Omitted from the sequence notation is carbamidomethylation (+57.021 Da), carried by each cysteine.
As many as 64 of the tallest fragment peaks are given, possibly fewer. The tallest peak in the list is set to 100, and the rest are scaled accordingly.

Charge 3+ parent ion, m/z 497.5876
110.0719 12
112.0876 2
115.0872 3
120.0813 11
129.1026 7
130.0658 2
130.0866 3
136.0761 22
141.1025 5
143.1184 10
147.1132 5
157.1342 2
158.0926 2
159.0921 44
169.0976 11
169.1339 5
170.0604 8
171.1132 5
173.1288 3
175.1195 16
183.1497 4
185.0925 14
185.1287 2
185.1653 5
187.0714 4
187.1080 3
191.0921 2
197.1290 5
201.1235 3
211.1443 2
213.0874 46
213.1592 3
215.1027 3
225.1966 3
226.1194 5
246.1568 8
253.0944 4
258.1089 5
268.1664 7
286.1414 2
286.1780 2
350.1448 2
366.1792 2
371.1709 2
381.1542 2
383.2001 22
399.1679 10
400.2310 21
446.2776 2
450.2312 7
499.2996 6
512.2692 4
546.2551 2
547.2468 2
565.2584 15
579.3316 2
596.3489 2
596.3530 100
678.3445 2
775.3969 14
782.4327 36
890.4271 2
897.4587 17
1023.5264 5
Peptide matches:
- GIYPAVDPLDSTSR - 99%
PTMs: none
Formula: C65H103N17O23
Error: -0.2 ppm
Bonds covered: 7 of 13
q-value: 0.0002
Neutral mass: 1489.741 Da
Order taken from the database: G1-I2, Y3-V6, S11-S13
Explained peaks: 175.12 (y1), 450.23 (y4), 565.26 (y5), 678.34 (y6), 775.40 (y7), 890.43 (y8), 171.11 (b2), 158.09 (y1-17), 547.25 (y5-18), 1023.53 (b10-18), 143.12 (a2), 112.09 (imm R-17), 136.08 (imm Y)

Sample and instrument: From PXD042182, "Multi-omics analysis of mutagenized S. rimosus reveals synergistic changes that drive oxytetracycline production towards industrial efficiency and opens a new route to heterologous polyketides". organism=Streptomyces rimosus subsp. rimosus. Sample conditions: material: cells. The digest was prepared with trypsin. Instrument = Q Exactive HF. The software merged each recognised isotope cluster into one peak at charge 1.